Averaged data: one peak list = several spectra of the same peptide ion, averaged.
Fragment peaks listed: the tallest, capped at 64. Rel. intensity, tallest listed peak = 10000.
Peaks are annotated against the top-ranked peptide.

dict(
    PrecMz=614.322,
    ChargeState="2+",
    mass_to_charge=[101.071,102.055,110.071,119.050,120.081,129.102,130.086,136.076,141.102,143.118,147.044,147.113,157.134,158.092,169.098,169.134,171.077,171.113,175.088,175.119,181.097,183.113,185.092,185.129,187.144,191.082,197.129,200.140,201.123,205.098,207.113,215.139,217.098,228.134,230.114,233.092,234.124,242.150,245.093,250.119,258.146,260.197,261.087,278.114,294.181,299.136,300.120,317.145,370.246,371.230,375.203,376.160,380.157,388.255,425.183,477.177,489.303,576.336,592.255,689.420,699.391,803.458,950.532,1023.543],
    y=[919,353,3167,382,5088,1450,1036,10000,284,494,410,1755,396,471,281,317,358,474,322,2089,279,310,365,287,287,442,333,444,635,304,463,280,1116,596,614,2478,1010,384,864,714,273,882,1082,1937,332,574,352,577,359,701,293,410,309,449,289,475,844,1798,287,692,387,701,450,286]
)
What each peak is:
Q immonium: 101.071
F immonium: 120.081
y1-H2O: 129.102
y1-NH3: 130.086
Y immonium: 136.076
y1: 147.113
internal IS-H2O: 183.113
internal NI-CO: 200.140
internal IS: 201.123
internal NI: 228.134
internal TQ: 230.114
internal QL: 242.150
a2: 250.119
y2: 260.197
b2-NH3: 261.087
b2: 278.114
internal STQ-H2O: 299.136
internal STQ: 317.145
y3-H2O: 370.246
y3-NH3: 371.230
internal FNI: 375.203
internal NFN: 376.160
y3: 388.255
b3: 425.183
y4: 489.303
y5: 576.336
y6: 689.420
y7: 803.458
y8: 950.532
Candidates: {"YNFNISTQLK": "almost certain, 99%"}
Molecular formula: C56H86N14O17 | Calculated mass: 1226.6295 Da | Matched intensity: 63% | Bond coverage: 8 of 9 | Species: Escherichia coli | Order taken from the database: Y1-N2

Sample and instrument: Species sampled: Escherichia coli. The peptide ions were fragmented by HCD.